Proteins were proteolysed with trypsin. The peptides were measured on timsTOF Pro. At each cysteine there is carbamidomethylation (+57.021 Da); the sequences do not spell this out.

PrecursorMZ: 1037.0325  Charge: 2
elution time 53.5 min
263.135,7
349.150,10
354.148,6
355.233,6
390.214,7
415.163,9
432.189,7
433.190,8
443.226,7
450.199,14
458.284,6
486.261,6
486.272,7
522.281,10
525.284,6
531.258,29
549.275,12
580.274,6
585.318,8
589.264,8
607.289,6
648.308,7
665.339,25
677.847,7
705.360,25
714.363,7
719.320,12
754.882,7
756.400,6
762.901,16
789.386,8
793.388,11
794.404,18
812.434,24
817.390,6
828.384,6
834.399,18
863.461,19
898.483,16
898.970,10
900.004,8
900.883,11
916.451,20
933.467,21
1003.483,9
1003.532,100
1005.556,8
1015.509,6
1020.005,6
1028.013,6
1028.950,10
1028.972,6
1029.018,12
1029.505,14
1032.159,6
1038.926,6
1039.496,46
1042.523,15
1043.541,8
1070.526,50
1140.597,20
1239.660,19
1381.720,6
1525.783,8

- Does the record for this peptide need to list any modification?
  No, none.

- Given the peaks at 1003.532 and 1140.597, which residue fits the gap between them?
  Taking the difference yields 137.065, in agreement with histidine (H), residue mass 137.059.

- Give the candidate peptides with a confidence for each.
  YNATVGVEVHPLQFQTNR
Est. probability: 99%

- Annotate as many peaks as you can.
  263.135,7 none
349.150,10 b3
354.148,6 none
355.233,6 none
390.214,7 y3
415.163,9 none
432.189,7 b4-18
433.190,8 none
443.226,7 none
450.199,14 b4
458.284,6 none
486.261,6 none
486.272,7 PLQF internal
522.281,10 none
525.284,6 none
531.258,29 b5-18
549.275,12 b5
580.274,6 none
585.318,8 none
589.264,8 b6-17
607.289,6 none
648.308,7 y5-17
665.339,25 y5
677.847,7 none
705.360,25 b7
714.363,7 none
719.320,12 none
754.882,7 none
756.400,6 none
762.901,16 y13^2
789.386,8 none
793.388,11 y6
794.404,18 none
812.434,24 y14^2
817.390,6 none
828.384,6 none
834.399,18 b8
863.461,19 none
898.483,16 y16^2
898.970,10 none
900.004,8 none
900.883,11 none
916.451,20 b9-17
933.467,21 b9
1003.483,9 none
1003.532,100 y8
1005.556,8 none
1015.509,6 none
1020.005,6 none
1028.013,6 precursor-18^2
1028.950,10 none
1028.972,6 none
1029.018,12 none
1029.505,14 none
1032.159,6 none
1038.926,6 none
1039.496,46 none
1042.523,15 none
1043.541,8 none
1070.526,50 b10
1140.597,20 y9
1239.660,19 y10
1381.720,6 none
1525.783,8 none

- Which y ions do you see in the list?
  y3, y5, y6, y8, y9, y10, y13, y14 and y16.

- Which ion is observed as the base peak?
  m/z 1003.532 = y8; the last 8 residues (PLQFQTNR), charge 1+.

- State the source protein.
  SNF-related serine/threonine-protein kinase (EDS130_LOCUS25699, A0A814WUX8, Adineta ricciae), residues 902 to 919 (shared; other genes: 5).

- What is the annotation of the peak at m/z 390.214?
  The peak at m/z 390.214 is y3: the last 3 residues (TNR), charge 1+.